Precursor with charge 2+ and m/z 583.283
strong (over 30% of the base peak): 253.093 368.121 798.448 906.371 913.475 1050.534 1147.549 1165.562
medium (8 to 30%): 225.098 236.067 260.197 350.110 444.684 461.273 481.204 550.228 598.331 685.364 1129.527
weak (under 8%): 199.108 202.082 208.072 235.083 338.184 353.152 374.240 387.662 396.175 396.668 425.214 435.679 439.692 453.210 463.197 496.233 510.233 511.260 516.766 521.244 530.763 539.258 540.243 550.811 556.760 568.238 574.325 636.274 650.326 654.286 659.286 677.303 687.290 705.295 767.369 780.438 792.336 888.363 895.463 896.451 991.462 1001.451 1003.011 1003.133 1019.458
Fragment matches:
mz,ion
260.197,y2
374.240,y3
461.273,y4
598.331,y5
685.364,y6
798.448,y7
913.475,y8
1050.534,y9
253.093,b2
368.121,b3
481.204,b4
568.238,b5
705.295,b6
353.152,b6(2+)
792.336,b7
396.668,b7(2+)
906.371,b8
1019.458,b9
510.233,b9(2+)
780.438,y7-H2O
895.463,y8-H2O
896.451,y8-NH3
516.766,y9-H2O(2+)
235.083,b2-H2O
350.110,b3-H2O
463.197,b4-H2O
550.228,b5-H2O
687.290,b6-H2O
387.662,b7-H2O(2+)
888.363,b8-H2O
444.684,b8-H2O(2+)
1001.451,b9-H2O
225.098,a2
453.210,a4
540.243,a5
677.303,a6
991.462,a9
1165.562,precursor
202.082,SN internal
338.184,LSH internal
425.214,LSHS internal
Top candidate: DHDLSHSNLK (99%)
PTMs: none | Elemental formula: C48H76N16O18 | Matched intensity: 81% | Backbone bonds with an ion: 9 of 9 | Organism: Saccharomyces cerevisiae | Measured neutral mass: 1164.551 Da | Order not shown by the fragments: none

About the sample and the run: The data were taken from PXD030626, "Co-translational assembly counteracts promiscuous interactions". This one is from Saccharomyces cerevisiae. Sample details: material: affinity pull-down eluate. Protease for the digest: trypsin. What were the spectra measured on? Orbitrap Fusion Lumos. Where isotope peaks gave a fragment's charge, it was converted to its singly charged m/z.